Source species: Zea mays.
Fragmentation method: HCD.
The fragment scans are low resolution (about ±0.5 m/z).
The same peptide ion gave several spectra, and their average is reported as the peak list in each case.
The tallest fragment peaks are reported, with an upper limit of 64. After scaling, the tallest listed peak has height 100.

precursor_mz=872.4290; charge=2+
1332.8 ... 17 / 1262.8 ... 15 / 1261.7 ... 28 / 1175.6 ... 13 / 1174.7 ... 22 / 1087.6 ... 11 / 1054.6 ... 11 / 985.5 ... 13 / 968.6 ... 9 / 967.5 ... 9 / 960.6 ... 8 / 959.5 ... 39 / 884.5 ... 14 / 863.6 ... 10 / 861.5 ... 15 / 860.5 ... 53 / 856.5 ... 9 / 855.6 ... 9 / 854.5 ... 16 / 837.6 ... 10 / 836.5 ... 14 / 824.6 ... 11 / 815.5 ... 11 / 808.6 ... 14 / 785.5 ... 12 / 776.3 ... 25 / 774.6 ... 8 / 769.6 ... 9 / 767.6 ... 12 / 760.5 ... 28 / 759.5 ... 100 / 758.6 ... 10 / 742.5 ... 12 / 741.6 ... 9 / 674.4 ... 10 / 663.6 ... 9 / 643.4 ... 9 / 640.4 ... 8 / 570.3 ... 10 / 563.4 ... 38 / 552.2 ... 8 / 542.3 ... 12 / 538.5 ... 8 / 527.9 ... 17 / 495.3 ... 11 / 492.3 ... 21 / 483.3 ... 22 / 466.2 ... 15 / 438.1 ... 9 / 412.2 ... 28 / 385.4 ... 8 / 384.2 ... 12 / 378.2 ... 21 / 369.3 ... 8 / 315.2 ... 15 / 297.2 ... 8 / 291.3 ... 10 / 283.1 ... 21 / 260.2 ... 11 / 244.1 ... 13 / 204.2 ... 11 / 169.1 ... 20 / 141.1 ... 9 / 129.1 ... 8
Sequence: PANEASSQVTPVANSSGK [0.99]
Share of listed intensity explained: 69%
Order taken from the database: P1-A2, P11-V12, G17-K18
Peak assignments: 204.2 y2 | 291.3 y3 | 378.2 y4 | 492.3 y5 | 563.4 y6 | 759.5 y8 | 860.5 y9 | 959.5 y10 | 1087.6 y11 | 1174.7 y12 | 1261.7 y13 | 1332.8 y14 | 169.1 b2 | 283.1 b3 | 412.2 b4 | 483.3 b5 | 570.3 b6 | 785.5 b8 | 884.5 b9 | 985.5 b10 | 129.1 y1-H2O | 742.5 y8-NH3 | 466.2 b5-NH3 | 552.2 b6-H2O | 640.4 b7-NH3 | 967.5 b10-H2O | 141.1 a2 | 384.2 a4 | 542.3 a6 | 1054.6 a11 | 863.6 precursor-H2O^2 | 760.5 y8 isotope | 861.5 y9 isotope | 960.6 y10 isotope | 1175.6 y12 isotope | 1262.8 y13 isotope